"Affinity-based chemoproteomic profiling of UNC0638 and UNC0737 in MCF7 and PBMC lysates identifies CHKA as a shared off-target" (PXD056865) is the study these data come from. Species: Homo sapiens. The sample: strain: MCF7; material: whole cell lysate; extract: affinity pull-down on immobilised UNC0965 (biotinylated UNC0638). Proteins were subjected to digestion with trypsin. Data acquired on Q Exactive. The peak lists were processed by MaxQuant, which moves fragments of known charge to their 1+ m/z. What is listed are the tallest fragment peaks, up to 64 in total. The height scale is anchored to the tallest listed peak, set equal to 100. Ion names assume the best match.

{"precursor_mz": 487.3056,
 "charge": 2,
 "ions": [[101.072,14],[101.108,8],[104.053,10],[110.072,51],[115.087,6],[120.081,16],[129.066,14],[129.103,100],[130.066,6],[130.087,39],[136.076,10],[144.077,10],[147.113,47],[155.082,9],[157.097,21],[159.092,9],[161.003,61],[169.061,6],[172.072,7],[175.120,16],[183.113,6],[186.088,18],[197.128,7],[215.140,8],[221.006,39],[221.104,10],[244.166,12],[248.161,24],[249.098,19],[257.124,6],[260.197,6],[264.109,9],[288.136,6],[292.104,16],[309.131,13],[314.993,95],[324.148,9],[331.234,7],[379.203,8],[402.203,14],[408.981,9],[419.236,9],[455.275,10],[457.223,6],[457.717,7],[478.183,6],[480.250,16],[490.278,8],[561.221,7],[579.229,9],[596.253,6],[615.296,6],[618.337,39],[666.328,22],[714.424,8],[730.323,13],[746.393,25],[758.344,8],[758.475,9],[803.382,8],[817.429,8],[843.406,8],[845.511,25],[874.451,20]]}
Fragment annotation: 147.113: y1, 248.161: y2, 618.337: y6, 845.511: y8, 129.103: y1-H2O, 130.087: y1-NH3, 101.108: a1
Best candidate: KVKALDATK
Conf.: 20%
Not ruled out: KLEASKVAK (prob. 20%); KLK(+43.01)ETLAK (prob. 15%)
Neutral mass: 972.597 Da